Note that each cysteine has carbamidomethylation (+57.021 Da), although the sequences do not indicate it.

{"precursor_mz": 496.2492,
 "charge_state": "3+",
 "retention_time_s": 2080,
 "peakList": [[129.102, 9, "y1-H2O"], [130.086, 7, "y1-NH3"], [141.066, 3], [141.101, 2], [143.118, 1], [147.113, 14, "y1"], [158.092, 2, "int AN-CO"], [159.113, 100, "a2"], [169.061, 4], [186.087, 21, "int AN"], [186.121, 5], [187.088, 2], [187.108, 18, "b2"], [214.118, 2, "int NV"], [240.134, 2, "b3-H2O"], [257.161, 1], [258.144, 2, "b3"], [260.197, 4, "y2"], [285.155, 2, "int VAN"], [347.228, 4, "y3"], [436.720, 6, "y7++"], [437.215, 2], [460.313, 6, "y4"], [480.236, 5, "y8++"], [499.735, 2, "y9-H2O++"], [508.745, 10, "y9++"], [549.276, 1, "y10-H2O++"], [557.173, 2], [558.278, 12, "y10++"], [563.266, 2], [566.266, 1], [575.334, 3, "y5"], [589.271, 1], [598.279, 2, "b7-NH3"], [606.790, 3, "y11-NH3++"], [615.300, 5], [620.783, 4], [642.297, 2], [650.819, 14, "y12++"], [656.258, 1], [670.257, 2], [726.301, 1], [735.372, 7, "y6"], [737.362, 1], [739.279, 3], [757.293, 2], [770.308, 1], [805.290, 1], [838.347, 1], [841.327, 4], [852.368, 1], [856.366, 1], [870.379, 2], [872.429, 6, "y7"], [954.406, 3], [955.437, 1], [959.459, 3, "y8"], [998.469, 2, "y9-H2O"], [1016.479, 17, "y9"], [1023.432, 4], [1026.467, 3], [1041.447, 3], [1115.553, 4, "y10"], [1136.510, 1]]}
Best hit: SVANVGSHCDLSLK, confident, 99%
Formula: C61H103N19O22S; Theoretical neutral mass: 1485.7246 Da; Backbone bonds with an ion: 12 of 13; Protein: Filamin-A (FLNA, P21333); Order not shown by the fragments: S1-V2

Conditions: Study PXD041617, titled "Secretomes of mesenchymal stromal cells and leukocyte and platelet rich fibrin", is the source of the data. Species of origin: Homo sapiens. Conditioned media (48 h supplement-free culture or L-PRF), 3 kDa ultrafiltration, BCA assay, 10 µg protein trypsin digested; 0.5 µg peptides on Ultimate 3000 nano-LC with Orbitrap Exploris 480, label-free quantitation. Conditions of this sample: material: L-PRF conditioned medium; extract: conditioned medium, 3 kDa ultrafiltration. Digestion of the proteins employed trypsin. Fragmentation used: HCD.